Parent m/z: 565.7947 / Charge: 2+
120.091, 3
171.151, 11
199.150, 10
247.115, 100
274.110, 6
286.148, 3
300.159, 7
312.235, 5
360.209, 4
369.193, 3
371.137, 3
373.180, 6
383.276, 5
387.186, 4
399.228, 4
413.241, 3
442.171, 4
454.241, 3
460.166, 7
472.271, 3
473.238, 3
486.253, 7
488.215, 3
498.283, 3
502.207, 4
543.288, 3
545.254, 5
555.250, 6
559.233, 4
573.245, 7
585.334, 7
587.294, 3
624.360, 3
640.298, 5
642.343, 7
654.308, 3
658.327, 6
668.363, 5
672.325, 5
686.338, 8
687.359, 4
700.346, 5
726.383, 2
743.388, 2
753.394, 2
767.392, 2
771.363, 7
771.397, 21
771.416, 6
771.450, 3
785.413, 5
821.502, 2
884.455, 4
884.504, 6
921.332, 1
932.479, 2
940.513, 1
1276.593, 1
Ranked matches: {"VVIADSGELPM": "99%"}
PTMs: none | Elemental formula: C49H83N11O17S | Monoisotopic mass: 1129.5689 Da | Explained intensity: 55% | Residues the ladder does not order: P10-M11
Explained peaks: y2+ at 247.115 | y3+ at 360.209 | y9+ at 932.479 | b2+ at 199.150 | b3+ at 312.235 | b4+ at 383.276 | b5+ at 498.283 | b6+ at 585.334 | b7+ at 642.343 | b8+ at 771.397 | b9+ at 884.455 | b7-H2O+ at 624.360 | b8-H2O+ at 753.394 | a2+ at 171.151 | int(ADS) at 274.110 | int(IAD) at 300.159 | int(VIAD) at 399.228

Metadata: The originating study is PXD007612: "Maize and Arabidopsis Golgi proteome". Organisms in this study: Arabidopsis thaliana and Zea mays. Digested with trypsin. Data acquired on TripleTOF 5600.